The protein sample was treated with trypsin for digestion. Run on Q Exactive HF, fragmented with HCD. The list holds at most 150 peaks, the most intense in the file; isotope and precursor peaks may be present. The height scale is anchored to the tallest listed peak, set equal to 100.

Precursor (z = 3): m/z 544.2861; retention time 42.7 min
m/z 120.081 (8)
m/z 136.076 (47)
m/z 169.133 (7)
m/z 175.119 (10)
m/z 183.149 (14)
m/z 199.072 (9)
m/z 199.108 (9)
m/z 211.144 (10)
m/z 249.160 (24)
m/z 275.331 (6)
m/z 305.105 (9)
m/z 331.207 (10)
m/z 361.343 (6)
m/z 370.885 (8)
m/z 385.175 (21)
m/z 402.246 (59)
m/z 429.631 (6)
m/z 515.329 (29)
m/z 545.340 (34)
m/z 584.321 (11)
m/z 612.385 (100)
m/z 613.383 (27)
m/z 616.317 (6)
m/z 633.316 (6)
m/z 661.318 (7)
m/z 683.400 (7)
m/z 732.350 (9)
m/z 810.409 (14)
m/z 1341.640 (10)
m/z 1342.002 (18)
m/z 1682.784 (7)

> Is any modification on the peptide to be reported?
None to report.

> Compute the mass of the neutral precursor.
Neutral mass = 3 × (m/z − 1.00728) = 1629.836 Da.

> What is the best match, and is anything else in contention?
IPTADYAESAPLAVGR
Chance of being right: 99%
Alternative assignments: -

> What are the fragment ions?
imm. Y at 136.076 | y1 at 175.119 | a2 at 183.149 | int(PT) at 199.108 | b2 at 211.144 | y3 at 331.207 | y4 at 402.246 | y5 at 515.329 | y6 at 612.385 | y6 iso1 at 613.383 | b6 at 661.318 | b7 at 732.350